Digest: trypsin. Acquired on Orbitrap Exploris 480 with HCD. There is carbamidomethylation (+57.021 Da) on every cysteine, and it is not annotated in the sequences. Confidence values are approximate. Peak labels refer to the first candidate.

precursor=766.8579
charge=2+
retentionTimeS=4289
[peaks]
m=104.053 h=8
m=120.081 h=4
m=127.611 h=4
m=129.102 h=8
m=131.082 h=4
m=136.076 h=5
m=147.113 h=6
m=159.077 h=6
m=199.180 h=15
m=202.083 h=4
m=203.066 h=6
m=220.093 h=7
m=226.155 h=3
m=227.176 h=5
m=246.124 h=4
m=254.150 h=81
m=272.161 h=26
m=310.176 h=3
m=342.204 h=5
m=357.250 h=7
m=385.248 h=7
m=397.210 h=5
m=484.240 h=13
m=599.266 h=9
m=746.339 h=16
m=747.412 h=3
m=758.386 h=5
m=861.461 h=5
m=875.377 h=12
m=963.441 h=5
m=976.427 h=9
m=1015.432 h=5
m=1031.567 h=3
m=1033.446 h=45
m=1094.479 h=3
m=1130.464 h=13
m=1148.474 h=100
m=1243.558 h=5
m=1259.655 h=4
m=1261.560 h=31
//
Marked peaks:
147.113: y1 +K
310.176: y2 +Y
397.210: y3 +S
484.240: y4 +S
599.266: y5 +D
746.339: y6 +F
875.377: y7 +E
976.427: y8 +T
1033.446: y9 +G
1148.474: y10 +D
1261.560: y11 +I
159.077: b2 +GT
272.161: b3 +L
385.248: b4 +I
129.102: y1-18
1015.432: y9-18
1130.464: y10-18
1243.558: y11-18
254.150: b3-18
131.082: a2
357.250: a4
199.180: int. LI-28
203.066: int. DS
227.176: int. LI
342.204: int. LID
120.081: immonium F
136.076: immonium Y
Call: GTLIDGTEFDSSYK (99%)
Mods: none; Calculated mass: 1531.7042 Da; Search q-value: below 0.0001; Order taken from the database: G1-T2